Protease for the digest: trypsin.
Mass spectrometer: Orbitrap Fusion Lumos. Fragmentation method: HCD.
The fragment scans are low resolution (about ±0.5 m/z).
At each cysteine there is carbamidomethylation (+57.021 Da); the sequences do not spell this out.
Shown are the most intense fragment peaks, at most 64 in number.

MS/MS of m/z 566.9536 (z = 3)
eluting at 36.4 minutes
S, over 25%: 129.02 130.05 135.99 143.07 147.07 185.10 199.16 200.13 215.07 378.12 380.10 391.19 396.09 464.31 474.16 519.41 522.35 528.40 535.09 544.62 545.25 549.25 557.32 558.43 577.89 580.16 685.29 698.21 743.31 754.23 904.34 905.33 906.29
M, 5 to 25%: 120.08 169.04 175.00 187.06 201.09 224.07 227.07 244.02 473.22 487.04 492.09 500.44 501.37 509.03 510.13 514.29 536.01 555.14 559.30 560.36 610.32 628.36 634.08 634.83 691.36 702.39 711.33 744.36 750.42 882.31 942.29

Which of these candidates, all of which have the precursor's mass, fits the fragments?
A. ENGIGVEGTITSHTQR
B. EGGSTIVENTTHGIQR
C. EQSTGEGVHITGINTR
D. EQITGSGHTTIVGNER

The peptide is EGGSTIVENTTHGIQR (B).

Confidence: secure
Interpreted peaks:
577.89  y10^2
545.25  b6 or b11^2
528.40  y9^2
685.29  y12^2
634.83  y11^2
473.22  y4
175.00  y1
244.02  b3
169.04  b2-H2O
187.06  b2
610.32  y5
711.33  y6